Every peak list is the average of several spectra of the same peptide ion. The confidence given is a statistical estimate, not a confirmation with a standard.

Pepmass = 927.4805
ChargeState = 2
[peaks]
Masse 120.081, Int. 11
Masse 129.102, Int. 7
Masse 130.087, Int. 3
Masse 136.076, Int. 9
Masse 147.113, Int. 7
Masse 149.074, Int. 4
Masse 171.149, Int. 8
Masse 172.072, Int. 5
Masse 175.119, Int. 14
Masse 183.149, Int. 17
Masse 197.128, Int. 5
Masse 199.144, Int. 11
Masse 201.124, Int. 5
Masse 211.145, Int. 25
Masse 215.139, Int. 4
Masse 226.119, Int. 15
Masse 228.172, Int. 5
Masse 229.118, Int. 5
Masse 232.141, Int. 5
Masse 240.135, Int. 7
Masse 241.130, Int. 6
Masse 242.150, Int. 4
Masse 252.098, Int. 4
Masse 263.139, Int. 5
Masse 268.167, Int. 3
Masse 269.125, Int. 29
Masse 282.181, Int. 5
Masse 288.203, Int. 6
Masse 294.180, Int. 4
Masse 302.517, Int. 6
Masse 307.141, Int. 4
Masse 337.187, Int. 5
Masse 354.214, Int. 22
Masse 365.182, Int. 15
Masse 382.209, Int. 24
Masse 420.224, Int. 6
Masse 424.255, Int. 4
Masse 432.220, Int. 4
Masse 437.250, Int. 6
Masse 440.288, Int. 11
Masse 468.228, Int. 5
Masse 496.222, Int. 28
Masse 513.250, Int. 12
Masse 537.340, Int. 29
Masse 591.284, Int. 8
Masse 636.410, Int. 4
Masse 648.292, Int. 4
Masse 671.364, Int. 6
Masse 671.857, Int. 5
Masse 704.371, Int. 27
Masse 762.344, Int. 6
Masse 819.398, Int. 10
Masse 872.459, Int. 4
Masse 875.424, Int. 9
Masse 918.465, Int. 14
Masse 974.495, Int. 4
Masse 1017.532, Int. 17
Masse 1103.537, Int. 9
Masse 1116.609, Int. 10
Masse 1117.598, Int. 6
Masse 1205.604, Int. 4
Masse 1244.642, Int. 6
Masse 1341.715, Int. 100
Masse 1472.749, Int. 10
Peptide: GNPLMPQVVVDLGSGGTGR
Probability: 99%
Competing matches: none
Modifications: none
Formula: C78H132N24O26S
Calculated mass: 1852.9465 Da
Intensity explained: 68%
Cleavages seen: 12 of 18
Order taken from the database: G1-N2, P6-Q7, G13-T17
Annotation: 175.119: y1, 232.141: y2, 591.284: y7, 704.371: y8, 819.398: y9, 918.465: y10, 1017.532: y11, 1116.609: y12, 1341.715: y14, 671.364: y14^2, 1472.749: y15, 172.072: b2, 269.125: b3, 382.209: b4, 513.250: b5, 252.098: b3-17, 365.182: b4-17, 496.222: b5-17, 241.130: a3, 354.214: a4, 171.149: internal VV-28, 183.149: internal PL-28, 199.144: internal VV, 201.124: internal DL-28, 211.145: internal PL, 226.119: internal PQ, 229.118: internal DL, 424.255: internal PQVV, 671.857: y14^2 13C, 1117.598: y12 13C

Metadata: Derived from Escherichia coli. Tandem mass spectra were obtained by HCD.